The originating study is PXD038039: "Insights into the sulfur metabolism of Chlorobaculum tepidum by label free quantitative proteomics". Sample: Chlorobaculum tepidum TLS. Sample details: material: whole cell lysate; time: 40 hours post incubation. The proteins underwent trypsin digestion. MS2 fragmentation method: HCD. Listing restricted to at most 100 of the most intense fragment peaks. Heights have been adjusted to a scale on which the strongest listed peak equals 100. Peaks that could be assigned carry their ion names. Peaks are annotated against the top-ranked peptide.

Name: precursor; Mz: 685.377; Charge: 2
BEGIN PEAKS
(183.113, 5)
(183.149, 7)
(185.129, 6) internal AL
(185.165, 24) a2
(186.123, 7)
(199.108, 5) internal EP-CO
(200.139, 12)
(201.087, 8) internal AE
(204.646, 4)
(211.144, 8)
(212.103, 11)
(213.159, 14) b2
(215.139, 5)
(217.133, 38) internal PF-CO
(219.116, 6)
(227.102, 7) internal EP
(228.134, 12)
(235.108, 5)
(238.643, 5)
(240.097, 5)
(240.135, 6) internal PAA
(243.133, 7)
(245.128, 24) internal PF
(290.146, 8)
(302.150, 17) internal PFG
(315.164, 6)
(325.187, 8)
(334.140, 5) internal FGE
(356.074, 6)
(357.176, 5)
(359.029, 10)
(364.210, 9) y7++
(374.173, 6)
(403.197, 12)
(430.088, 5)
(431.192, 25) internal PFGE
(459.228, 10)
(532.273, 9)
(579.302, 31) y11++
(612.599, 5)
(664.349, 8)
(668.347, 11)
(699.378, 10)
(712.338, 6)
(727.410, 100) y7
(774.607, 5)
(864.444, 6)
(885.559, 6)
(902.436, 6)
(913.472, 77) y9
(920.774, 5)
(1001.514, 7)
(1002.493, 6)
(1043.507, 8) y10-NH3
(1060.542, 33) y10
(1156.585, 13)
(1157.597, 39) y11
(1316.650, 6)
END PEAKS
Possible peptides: {"IVPFGEPAAEALR": 0.90}
Modified residues: none
Calculated monoisotopic mass: 1368.7402 Da
Bond coverage: 4 of 12
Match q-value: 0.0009
Protein match: Tyrosine recombinase XerC (xerC, Q8KBZ5)
Taxon: Chlorobaculum tepidum
Observed mass: 1368.739 Da
Order not fixed by the main ion series: I1-V2, G5-E6, P7-R13